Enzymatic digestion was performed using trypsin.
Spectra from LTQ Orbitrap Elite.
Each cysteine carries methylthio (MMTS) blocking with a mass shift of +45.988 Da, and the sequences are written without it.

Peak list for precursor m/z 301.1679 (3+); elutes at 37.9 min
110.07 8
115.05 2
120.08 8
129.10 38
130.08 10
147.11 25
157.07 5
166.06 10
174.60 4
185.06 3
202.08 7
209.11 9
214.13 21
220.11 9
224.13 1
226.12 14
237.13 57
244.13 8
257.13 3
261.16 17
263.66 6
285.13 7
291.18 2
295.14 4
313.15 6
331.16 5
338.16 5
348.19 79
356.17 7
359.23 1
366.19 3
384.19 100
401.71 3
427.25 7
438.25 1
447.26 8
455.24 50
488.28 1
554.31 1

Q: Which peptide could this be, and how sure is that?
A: VHFAVSNK, probability 0.99

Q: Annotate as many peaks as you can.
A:
110.07  imm H
120.08  imm F
129.10  y1-H2O
130.08  y1-NH3
147.11  y1
174.60  y3++
202.08  SN internal
224.13  y4++
237.13  b2
244.13  y2-NH3
261.16  y2
331.16  y3-NH3
348.19  y3
366.19  b3-H2O
401.71  y7++
427.25  a4
447.26  y4
455.24  b4
554.31  b5

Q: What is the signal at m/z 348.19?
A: The ion y3 accounts for m/z 348.19: the last 3 residues (SNK), charge 1+.

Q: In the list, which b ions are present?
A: b2, b4 and b5.

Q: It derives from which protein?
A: protein disulfide-isomerase (HPBE_LOCUS18372, A0A183G8Y5), residues 241 to 248.

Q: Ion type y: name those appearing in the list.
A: y1, y2, y3, y4 and y7.